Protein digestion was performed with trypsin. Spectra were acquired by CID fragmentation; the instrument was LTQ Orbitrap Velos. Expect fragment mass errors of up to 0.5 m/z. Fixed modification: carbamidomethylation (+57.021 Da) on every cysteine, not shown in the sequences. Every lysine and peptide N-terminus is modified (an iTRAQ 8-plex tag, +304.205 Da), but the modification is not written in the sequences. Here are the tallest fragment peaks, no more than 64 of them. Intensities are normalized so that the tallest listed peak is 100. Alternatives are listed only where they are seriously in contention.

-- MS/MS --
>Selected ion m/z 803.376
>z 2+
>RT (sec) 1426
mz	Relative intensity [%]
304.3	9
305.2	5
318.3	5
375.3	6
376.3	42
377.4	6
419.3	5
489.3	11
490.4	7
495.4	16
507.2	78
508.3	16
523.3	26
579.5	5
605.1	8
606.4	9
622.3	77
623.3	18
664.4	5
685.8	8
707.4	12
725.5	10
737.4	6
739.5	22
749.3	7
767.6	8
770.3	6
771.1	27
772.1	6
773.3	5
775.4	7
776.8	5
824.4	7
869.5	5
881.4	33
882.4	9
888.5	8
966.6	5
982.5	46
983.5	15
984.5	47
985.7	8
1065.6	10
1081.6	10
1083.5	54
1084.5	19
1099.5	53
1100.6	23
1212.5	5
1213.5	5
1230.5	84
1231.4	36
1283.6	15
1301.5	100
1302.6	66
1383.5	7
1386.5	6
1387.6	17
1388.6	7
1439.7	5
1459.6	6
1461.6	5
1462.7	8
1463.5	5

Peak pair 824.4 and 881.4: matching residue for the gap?
Spacing 57.0 -> glycine (G), residue mass 57.0.

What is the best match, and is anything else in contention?
AFTTGSDDATCR (99%)

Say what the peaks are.
ion	m/z
y11	1230.5
y4	507.2
y5	622.3
y10	1083.5
b8	1099.5
b7	984.5
y9	982.5
b1	376.3
y11 M+1	1231.4
y8	881.4
b2	523.3
b8 M+1	1100.6
y10 M+1	1084.5
y5 M+1	623.3
a2	495.4
y4 M+1	508.3
y9 M+1	983.5
b4-18	707.4
y4-18	489.3
b8-18	1081.6
b4	725.5
y8 M+1	882.4
b3-18	606.4
b7 M+1	985.7
y7	824.4
y6	737.4
b1 M+1	377.4
y3-17	419.3
y2-17	318.3
y11-17	1213.5
b7-18	966.6
b6	869.5
y11-18	1212.5

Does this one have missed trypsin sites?
There are none.

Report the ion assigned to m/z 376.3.
The ion b1 accounts for m/z 376.3: the first residue (A), charge 1+.